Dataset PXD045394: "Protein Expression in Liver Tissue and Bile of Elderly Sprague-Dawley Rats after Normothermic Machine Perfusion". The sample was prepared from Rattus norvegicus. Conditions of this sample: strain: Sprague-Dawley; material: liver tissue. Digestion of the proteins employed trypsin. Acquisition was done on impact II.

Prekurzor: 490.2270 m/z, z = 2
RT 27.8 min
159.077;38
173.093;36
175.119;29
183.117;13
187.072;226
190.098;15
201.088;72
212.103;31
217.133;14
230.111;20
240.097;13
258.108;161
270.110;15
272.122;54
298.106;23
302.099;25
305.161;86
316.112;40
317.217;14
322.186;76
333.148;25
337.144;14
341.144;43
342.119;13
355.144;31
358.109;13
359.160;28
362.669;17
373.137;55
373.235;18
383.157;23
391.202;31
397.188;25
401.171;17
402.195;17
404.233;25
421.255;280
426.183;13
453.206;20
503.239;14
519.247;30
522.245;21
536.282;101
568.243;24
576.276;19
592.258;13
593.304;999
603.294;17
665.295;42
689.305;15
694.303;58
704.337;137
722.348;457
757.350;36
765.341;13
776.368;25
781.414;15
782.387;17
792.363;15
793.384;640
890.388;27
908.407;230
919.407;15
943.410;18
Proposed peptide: ADAEGDVFR (secure)
PTMs: none; Elemental formula: C41H62N12O16; Matched intensity: 81%; Bonds covered: 8 of 8; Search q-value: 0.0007; Organism: Rattus norvegicus; Precursor neutral mass: 978.439 Da; Specificity: one end was not made by the enzyme; Order not fixed by the main ion series: none
Fragment matches: y1 = 175.119, y2 = 322.186, y3 = 421.255, y4 = 536.282, y5 = 593.304, y6 = 722.348, y7 = 793.384, y8 = 908.407, b2 = 187.072, b3 = 258.108, y2-NH3 = 305.161, y3-NH3 = 404.233, y5-NH3 = 576.276, y6-H2O = 704.337, b3-H2O = 240.097, a2 = 159.077, a3 = 230.111, internal-AE-CO = 173.093, internal-AE = 201.088, internal-GDV = 272.122, internal-EGD = 302.099, internal-DAE = 316.112, internal-DAEG = 373.137